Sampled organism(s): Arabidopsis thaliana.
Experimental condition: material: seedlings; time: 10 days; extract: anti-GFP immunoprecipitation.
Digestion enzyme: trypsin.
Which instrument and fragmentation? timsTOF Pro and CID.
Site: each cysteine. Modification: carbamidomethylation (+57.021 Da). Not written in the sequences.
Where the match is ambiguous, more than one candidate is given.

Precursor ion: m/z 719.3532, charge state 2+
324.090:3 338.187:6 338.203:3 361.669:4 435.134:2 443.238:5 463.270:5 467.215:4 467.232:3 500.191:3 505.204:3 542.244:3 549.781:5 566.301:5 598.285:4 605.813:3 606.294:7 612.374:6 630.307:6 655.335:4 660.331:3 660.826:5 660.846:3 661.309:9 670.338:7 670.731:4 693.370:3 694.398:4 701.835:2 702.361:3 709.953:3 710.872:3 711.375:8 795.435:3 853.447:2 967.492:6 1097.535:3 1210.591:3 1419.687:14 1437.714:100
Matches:
1. VQNEDGTKVEYR (99%)
Chemical formula: C60H96N18O23; Calculated mass: 1436.6896 Da; Error: +1.6 ppm; Share of listed intensity explained: 52%; Precursor neutral mass: 1436.692 Da; Termini: one end was not made by the enzyme; Residues whose order the peaks leave open: V1-Q2, N3-E4, D5-T7, Y11-R12
Fragment matches: 338.187 is y2; 467.232 is y3; 566.301 is y4; 660.826 is y11-H2O²⁺; 661.309 is y11-NH3²⁺; 694.398 is y5; 967.492 is y8; 1210.591 is y10; 1437.714 is p